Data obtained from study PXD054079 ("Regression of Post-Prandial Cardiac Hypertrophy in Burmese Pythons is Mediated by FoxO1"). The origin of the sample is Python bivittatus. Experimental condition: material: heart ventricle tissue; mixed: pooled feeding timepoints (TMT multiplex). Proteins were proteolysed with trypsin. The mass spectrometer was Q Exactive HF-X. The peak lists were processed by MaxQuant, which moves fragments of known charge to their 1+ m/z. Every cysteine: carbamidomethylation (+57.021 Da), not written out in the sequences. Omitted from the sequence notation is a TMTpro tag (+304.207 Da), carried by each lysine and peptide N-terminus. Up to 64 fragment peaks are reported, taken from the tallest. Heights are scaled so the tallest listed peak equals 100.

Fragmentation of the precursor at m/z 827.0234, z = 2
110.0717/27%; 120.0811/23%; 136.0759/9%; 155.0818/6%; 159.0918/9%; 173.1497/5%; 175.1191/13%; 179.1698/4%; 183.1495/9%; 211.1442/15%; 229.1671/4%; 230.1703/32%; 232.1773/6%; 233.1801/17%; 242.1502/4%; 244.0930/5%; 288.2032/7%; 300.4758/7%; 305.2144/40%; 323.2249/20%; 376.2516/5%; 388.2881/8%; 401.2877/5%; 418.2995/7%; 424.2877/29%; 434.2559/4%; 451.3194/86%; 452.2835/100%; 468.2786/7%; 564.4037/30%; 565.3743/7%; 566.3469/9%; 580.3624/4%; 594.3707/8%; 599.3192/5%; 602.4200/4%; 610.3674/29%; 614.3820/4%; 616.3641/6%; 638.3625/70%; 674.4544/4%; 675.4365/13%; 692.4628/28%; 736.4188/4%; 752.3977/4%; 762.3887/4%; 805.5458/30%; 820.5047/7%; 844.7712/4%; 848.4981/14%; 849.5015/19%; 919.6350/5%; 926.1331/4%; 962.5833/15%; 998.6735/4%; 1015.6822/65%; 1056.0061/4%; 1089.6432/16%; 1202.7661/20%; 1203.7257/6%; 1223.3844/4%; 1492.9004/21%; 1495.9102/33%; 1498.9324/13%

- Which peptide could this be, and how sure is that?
    FWPIIQIK (prob. 99%)

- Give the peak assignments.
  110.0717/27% [unknown]; 120.0811/23% [imm(F)]; 136.0759/9% [unknown]; 155.0818/6% [unknown]; 159.0918/9% [imm(W)]; 173.1497/5% [unknown]; 175.1191/13% [unknown]; 179.1698/4% [unknown]; 183.1495/9% [int(PI-CO)]; 211.1442/15% [int(PI)]; 229.1671/4% [unknown]; 230.1703/32% [unknown]; 232.1773/6% [unknown]; 233.1801/17% [unknown]; 242.1502/4% [int(IQ)]; 244.0930/5% [unknown]; 288.2032/7% [unknown]; 300.4758/7% [unknown]; 305.2144/40% [whole tag]; 323.2249/20% [unknown]; 376.2516/5% [unknown]; 388.2881/8% [unknown]; 401.2877/5% [unknown]; 418.2995/7% [unknown]; 424.2877/29% [a1]; 434.2559/4% [unknown]; 451.3194/86% [y1]; 452.2835/100% [b1]; 468.2786/7% [unknown]; 564.4037/30% [y2]; 565.3743/7% [int(PIIQI)]; 566.3469/9% [unknown]; 580.3624/4% [unknown]; 594.3707/8% [unknown]; 599.3192/5% [unknown]; 602.4200/4% [unknown]; 610.3674/29% [a2]; 614.3820/4% [unknown]; 616.3641/6% [unknown]; 638.3625/70% [b2]; 674.4544/4% [y3-H2O]; 675.4365/13% [y3-NH3]; 692.4628/28% [y3]; 736.4188/4% [unknown]; 752.3977/4% [unknown]; 762.3887/4% [unknown]; 805.5458/30% [y4]; 820.5047/7% [a4]; 844.7712/4% [unknown]; 848.4981/14% [b4]; 849.5015/19% [unknown]; 919.6350/5% [unknown]; 926.1331/4% [unknown]; 962.5833/15% [unknown]; 998.6735/4% [unknown]; 1015.6822/65% [y6]; 1056.0061/4% [unknown]; 1089.6432/16% [b6]; 1202.7661/20% [unknown]; 1203.7257/6% [unknown]; 1223.3844/4% [unknown]; 1492.9004/21% [unknown]; 1495.9102/33% [unknown]; 1498.9324/13% [unknown]

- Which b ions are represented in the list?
  b1, b2, b4 and b6.